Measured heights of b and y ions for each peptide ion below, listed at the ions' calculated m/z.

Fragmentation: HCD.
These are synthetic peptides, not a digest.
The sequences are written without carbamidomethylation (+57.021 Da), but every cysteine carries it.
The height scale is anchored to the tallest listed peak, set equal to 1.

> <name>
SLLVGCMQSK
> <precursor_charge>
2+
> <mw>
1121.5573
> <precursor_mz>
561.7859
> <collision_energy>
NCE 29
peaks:
147.1128   0.070 y1
201.1234   0.580 b2
234.1448   0.040 y2
314.2074   0.410 b3
362.2034   0.030 y3
405.1859   0.030 y7^2
413.2758   0.050 b4
461.7279   0.050 y8^2
493.2439   0.050 y4
653.2745   0.080 y5
710.2960   1.000 y6
809.3644   0.690 y7
922.4485   0.410 y8
976.4590   0.030 b9
//

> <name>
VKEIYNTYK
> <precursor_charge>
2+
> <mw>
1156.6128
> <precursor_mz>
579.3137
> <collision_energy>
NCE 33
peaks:
147.1128   0.150 y1
228.1707   0.270 b2
310.1761   0.150 y2
357.2133   0.190 b3
411.2238   0.140 y3
470.2973   0.020 b4
525.2667   0.160 y4
529.7795   0.580 y8^2
633.3607   0.010 b5
688.3301   0.340 y5
801.4141   0.350 y6
848.4512   0.020 b7
930.4567   1.000 y7
1058.5516   0.070 y8
//

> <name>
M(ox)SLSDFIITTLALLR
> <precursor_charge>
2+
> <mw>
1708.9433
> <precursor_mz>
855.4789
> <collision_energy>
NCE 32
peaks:
175.1190   0.170 y1
235.0747   0.450 b2
288.2030   0.080 y2
348.1588   0.360 b3
401.2871   0.060 y3
435.1908   0.030 b4
472.3242   0.120 y4
550.2177   0.110 b5
686.4559   0.170 y6
697.2861   0.030 b6
787.5036   0.600 y7
810.3702   0.030 b7
900.5877   1.000 y8
1013.6718   0.580 y9
1160.7401   0.440 y10
1275.7671   0.360 y11
1362.7991   0.750 y12
1475.8832   0.130 y13
1562.9152   0.080 y14
//

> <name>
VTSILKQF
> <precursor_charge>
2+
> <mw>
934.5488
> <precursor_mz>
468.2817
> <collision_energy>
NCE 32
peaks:
166.0863   0.410 y1
201.1234   1.000 b2
288.1554   0.040 b3
294.1448   0.440 y2
401.2395   0.050 b4
422.2398   0.750 y3
535.3239   0.600 y4
648.4079   0.150 y5
735.4399   0.490 y6
770.4771   0.050 b7
836.4876   0.220 y7
//

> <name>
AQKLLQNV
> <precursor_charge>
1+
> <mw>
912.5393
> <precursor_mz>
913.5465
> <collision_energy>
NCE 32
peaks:
200.1030   0.330 b2
232.1292   0.050 y2
328.1979   0.270 b3
360.1878   0.060 y3
441.2820   1.000 b4
473.2718   0.050 y4
554.3661   0.560 b5
586.3559   0.040 y5
682.4246   0.240 b6
714.4509   0.250 y6
796.4676   0.120 b7
//

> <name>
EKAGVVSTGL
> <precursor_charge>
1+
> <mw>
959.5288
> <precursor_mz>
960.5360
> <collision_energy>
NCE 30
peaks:
258.1448   0.553 b2
290.1711   0.129 y3
329.1819   0.318 b3
377.2031   0.188 y4
476.2715   0.188 y5
485.2718   0.906 b5
584.3402   1.000 b6
671.3723   0.471 b7
703.3985   0.282 y8
772.4199   0.518 b8
//

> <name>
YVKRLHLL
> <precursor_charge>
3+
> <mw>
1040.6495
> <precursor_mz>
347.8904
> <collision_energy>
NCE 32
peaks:
132.1019   0.410 y1
245.1860   0.200 y2
263.1390   0.050 b2
274.1712   0.020 b4^2
382.2449   0.040 y3
390.2661   0.100 y6^2
391.2340   0.050 b3
399.2427   1.000 b6^2
439.8004   0.190 y7^2
455.7847   0.060 b7^2
547.3351   0.130 b4
651.4301   0.120 y5
660.4191   0.060 b5
779.5250   0.130 y6
797.4781   0.120 b6
//

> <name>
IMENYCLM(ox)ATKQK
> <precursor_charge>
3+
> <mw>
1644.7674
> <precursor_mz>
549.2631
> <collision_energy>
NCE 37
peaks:
147.1128   0.565 y1
245.1318   0.529 b2
275.1714   0.577 y2
361.6969   0.035 y6^2
374.1744   0.024 b3
403.2664   0.588 y3
418.2390   0.035 y7^2
488.2173   0.118 b4
498.2543   0.294 y8^2
504.3140   0.718 y4
575.3511   1.000 y5
579.7859   0.412 y9^2
636.8074   0.294 y10^2
651.2807   0.082 b5
701.3287   0.224 y11^2
722.3865   0.824 y6
766.8489   0.200 y12^2
835.4706   0.812 y7
995.5012   0.847 y8
1158.5646   0.247 y9
1272.6075   0.106 y10
//

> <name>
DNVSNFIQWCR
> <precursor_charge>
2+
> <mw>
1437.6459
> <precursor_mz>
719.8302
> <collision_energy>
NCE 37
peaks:
175.1190   0.180 y1
230.0771   1.000 b2
329.1456   0.110 b3
335.1496   0.160 y2
416.1776   0.010 b4
521.2289   0.270 y3
649.2875   0.390 y4
677.2889   0.040 b6
762.3716   0.390 y5
909.4399   0.270 y6
1023.4829   0.250 y7
1110.5149   0.650 y8
1209.5834   0.070 y9
//

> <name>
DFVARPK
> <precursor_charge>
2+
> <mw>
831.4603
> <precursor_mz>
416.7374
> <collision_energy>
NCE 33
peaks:
147.1128   0.320 y1
244.1656   0.140 y2
263.1026   0.360 b2
285.6897   0.100 y5^2
359.2239   0.100 y6^2
362.1711   0.030 b3
400.2667   0.080 y3
471.3038   0.910 y4
570.3722   1.000 y5
589.3093   0.040 b5
717.4406   0.020 y6
//